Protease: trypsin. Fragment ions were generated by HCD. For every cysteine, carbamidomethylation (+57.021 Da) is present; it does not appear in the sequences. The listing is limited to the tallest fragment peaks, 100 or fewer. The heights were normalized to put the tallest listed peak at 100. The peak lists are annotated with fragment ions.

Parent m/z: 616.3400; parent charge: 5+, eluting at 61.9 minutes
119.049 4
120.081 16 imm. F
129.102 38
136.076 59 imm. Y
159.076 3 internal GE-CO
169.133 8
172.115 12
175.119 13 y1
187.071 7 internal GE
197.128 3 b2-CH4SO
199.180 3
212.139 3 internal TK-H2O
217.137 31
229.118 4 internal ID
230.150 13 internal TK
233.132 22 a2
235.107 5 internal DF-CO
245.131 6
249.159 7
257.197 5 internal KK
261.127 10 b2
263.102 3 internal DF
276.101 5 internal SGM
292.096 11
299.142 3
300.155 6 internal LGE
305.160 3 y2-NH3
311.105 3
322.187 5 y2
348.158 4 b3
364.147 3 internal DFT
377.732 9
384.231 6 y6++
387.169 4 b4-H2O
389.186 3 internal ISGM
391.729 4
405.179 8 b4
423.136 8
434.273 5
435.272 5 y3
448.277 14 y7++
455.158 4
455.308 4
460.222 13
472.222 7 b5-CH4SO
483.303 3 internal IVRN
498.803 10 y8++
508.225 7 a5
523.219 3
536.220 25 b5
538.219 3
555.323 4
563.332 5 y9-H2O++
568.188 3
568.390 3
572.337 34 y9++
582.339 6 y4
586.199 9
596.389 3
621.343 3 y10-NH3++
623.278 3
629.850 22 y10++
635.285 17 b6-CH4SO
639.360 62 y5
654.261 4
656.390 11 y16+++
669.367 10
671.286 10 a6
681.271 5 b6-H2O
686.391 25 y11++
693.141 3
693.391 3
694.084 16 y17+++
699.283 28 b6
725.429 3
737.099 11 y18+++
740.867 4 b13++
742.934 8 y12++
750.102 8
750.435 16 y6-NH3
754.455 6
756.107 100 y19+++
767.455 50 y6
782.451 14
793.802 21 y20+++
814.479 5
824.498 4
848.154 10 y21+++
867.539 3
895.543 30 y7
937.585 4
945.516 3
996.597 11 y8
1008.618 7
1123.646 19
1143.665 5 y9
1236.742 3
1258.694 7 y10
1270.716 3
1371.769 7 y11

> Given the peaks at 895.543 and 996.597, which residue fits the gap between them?
Spacing 101.054 -> threonine (T), residue mass 101.048.

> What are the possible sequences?
- M(+15.99)ISGMYLGEIVRNILIDFTKKGFLFR (confidence 0.95)

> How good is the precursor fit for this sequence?
The theoretical value, m/z 616.3394, yields a relative error of +1.0 ppm.

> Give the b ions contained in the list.
b2, b3, b4, b5, b6 and b13.

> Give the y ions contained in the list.
y1, y2, y3, y4, y5, y6, y7, y8, y9, y10, y11, y12, y16, y17, y18, y19, y20 and y21.

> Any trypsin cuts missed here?
It contains 3, located after R12, K20 and K21.